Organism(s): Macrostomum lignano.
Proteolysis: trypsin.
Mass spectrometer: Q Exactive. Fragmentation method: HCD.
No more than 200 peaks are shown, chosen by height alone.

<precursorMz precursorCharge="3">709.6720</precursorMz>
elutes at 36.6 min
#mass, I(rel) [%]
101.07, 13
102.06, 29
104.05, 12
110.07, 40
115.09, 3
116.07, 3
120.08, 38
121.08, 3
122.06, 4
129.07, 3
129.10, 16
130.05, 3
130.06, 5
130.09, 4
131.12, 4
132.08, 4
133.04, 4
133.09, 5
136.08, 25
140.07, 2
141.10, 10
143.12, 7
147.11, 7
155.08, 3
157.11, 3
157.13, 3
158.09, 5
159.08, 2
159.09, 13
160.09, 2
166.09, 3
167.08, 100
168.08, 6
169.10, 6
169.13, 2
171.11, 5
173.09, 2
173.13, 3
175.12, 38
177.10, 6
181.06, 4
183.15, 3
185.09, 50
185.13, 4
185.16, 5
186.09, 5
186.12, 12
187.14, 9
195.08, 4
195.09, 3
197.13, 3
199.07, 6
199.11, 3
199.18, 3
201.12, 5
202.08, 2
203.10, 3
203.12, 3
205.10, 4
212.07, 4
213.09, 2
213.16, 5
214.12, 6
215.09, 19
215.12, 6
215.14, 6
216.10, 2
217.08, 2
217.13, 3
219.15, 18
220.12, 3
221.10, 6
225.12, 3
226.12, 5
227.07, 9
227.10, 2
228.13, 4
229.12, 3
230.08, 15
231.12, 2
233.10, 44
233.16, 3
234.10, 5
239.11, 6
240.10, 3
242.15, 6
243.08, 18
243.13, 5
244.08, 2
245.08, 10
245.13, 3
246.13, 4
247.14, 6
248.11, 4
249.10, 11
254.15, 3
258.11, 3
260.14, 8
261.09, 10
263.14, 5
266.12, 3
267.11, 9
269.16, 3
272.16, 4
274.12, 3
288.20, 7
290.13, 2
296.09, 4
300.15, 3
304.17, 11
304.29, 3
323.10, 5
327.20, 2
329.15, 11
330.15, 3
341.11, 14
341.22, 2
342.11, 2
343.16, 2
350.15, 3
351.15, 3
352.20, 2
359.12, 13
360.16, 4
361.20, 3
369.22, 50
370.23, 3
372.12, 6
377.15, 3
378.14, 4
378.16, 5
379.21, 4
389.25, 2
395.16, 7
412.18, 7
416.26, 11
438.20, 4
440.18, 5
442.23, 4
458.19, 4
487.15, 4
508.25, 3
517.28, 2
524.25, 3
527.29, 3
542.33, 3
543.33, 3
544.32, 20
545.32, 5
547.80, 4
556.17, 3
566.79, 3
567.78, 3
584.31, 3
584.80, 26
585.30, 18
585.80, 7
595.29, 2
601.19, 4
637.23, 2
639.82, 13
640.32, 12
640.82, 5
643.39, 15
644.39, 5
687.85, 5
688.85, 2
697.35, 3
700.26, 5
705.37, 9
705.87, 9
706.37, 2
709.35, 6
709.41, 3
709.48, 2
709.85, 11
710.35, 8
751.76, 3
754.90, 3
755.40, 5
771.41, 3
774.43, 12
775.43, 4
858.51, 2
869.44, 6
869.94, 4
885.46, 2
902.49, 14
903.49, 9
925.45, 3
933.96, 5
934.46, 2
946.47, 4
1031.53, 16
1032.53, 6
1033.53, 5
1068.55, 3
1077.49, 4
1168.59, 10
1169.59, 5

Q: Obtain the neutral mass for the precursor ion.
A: Computed: 2125.994 Da. Method: (m/z − 1.00728) × 3.

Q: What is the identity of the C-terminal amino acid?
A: The residue is arginine (R).

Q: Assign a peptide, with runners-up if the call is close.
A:
1) EMEDNVLQHEQMVQQLR [confident]

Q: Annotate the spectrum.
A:
175.12,y1 +R
288.20,y2 +L
416.26,y3 +Q
544.32,y4 +Q
643.39,y5 +V
774.43,y6 +M
902.49,y7 +Q
1031.53,y8 +E
1168.59,y9 +H
584.80,y9(2+)
705.37,y11(2+) +LQ
754.90,y12(2+) +V
869.44,y14(2+) +DN
933.96,y15(2+) +E
261.09,b2 +EM
157.11,y1-18
158.09,y1-17
527.29,y4-17
379.21,y6-17(2+)
885.46,y7-17
639.82,y10-18(2+)
925.45,y15-17(2+)
243.08,b2-18
372.12,b3-18
487.15,b4-18
601.19,b5-18
700.26,b6-18
102.06,a1
233.10,a2
327.20,NVL internal
329.15,DNV internal
341.11,EDN-18 internal
341.22,VLQ internal
359.12,EDN internal
442.23,DNVL internal
458.19,EDNV internal
508.25,LQHE internal
101.07,Imm-Q
104.05,Imm-M
110.07,Imm-H
234.10,a2 iso1
244.08,b2-18 iso1
330.15,DNV internal iso1
342.11,EDN-18 internal iso1
585.30,y9(2+) iso1
585.80,y9(2+) iso2
640.32,y10-18(2+) iso1
644.39,y5 iso1
705.87,y11(2+) iso1
706.37,y11(2+) iso2
755.40,y12(2+) iso1
775.43,y6 iso1
869.94,y14(2+) iso1
903.49,y7 iso1
934.46,y15(2+) iso1
1032.53,y8 iso1
1033.53,y8 iso2
1169.59,y9 iso1

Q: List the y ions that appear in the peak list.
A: y1, y2, y3, y4, y5, y6, y7, y8, y9, y11, y12, y14 and y15.

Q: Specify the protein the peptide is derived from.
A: Paramyosin (A0A1I8H0I2), residues 1223 to 1239 (not unique: other genes encoding it, 8).

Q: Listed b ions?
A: b2.

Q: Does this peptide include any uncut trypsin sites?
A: No missed cleavages.